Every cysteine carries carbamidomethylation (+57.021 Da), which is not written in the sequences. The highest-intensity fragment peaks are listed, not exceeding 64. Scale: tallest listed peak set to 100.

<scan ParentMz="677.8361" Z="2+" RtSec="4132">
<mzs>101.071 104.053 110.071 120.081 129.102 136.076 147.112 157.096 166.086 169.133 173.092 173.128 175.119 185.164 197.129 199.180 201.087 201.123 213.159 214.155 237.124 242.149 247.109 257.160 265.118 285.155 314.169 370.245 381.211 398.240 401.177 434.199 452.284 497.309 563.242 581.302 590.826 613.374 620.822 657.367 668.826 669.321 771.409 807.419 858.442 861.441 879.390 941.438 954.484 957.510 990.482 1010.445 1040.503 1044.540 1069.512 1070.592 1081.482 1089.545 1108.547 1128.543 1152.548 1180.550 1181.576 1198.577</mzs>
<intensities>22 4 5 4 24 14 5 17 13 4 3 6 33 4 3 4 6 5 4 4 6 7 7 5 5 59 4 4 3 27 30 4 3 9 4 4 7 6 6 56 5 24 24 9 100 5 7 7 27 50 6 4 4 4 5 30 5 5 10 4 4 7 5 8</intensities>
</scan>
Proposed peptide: REDFPAYMAVR, 0.99
Modifications: none
Calculated monoisotopic mass: 1353.6500 Da
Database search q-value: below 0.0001
What each peak is: y1+ at 175.119, y7+ at 807.419, y8+ at 954.484, y9+ at 1069.512, y10+ at 1198.577, b3+ at 401.177, b7+ at 879.390, b8+ at 1010.445, b9+ at 1081.482, b10+ at 1180.550, y2-NH3+ at 257.160, a10+ at 1152.548, precursor-H2O++ at 668.826, precursor-NH3++ at 669.321, M immonium at 104.053, F immonium at 120.081, Y immonium at 136.076
Likely co-fragmented peptide: GVQLVSNPSANLR, 2+, precursor 677.87. Ions: b2+ at 157.096, b3+ at 285.155, b4+ at 398.240, b5+ at 497.309, y6+ at 657.367, y7+ at 771.409, y8+ at 858.442, y9+ at 957.510, y10+ at 1070.592

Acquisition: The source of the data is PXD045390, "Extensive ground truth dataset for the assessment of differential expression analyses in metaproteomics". The digest was prepared with trypsin. Fragment spectra were generated by HCD and measured on Orbitrap Exploris 480.